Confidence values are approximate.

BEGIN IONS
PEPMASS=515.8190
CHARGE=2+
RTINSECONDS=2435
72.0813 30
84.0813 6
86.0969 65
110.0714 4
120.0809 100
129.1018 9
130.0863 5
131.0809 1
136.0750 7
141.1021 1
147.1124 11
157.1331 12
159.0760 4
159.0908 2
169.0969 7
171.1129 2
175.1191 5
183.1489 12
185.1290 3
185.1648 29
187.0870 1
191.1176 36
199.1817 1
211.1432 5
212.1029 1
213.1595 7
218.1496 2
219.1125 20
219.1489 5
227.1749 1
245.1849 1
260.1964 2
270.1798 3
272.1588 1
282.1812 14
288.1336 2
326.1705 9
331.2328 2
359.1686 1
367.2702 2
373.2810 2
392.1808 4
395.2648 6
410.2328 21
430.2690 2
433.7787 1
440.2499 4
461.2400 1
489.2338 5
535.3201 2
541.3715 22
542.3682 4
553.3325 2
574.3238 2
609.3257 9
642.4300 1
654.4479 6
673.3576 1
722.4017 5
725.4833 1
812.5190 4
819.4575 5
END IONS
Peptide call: FASALPALLK - 99%
Modified residues: none
Chemical formula: C50H83N11O12
Monoisotopic mass: 1029.6223 Da
Mass error: +1.1 ppm
Matched intensity: 67%
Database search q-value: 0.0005
Neutral mass: 1029.623 Da
Order not shown by the fragments: F1-A2, P6-A7
Annotated peaks:
Imm-K-17	84.08
Imm-L/I	86.10
Imm-F	120.08
y1-18	129.10
y1-17	130.09
int(AS-28)	131.08
int(PA-28)	141.10
y1	147.11
int(AL-28)	157.13
int(AS)	159.08
int(PA)	169.10
int(LP-28)	183.15
int(AL)	185.13
a2	191.12
int(LL-28)	199.18
int(LP)	211.14
b2	219.11
int(LL)	227.17
y2	260.20
int(SAL)	272.16
int(ALP)	282.18
b3-18	288.13
b4-18	359.17
y3	373.28
int(LPAL)	395.26
y9-17(2+)	433.78
y5	541.37
y6	654.45
y7	725.48
y8	812.52

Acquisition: Digest: trypsin. The experiment used Q Exactive as its mass spectrometer.